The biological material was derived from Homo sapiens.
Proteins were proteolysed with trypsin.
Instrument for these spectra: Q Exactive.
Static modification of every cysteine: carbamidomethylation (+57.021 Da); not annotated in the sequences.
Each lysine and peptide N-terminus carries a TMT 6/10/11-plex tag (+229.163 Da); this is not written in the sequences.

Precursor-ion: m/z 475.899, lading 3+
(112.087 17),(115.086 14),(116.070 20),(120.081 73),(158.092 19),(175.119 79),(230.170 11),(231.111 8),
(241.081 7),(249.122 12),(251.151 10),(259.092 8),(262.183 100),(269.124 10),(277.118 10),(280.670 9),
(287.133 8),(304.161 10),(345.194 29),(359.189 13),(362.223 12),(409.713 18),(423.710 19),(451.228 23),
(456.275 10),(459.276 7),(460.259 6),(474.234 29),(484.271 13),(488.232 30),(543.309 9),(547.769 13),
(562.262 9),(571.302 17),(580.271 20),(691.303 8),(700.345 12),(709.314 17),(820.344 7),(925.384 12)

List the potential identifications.
DRSEEEFER (secure, 99%)

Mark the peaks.
175.12 y1+ +R
304.16 y2+ +E
451.23 y3+ +F
580.27 y4+ +E
709.31 y5+ +E
925.38 y7+ +SE
345.19 b1+ +D
251.15 b2++ +R
359.19 b4++ +SE
423.71 b5++ +E
488.23 b6++ +E
158.09 y1-NH3+
287.13 y2-NH3+
562.26 y4-H2O+
691.30 y5-H2O+
820.34 y6-H2O+
484.27 b2-NH3+
571.30 b3-NH3+
700.35 b4-NH3+
241.08 int. EE-H2O
249.12 int. EF-CO
259.09 int. EE
277.12 int. EF
112.09 Imm-R-NH3
120.08 Imm-F
230.17 whole tag

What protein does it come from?
Nuclear factor related to kappa-B-binding protein (NFRKB, Q6P4R8), residues 653 to 661.

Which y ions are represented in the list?
y1, y2, y3, y4, y5 and y7.

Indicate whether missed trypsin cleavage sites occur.
Cleavage was missed after R2, for a total of 1.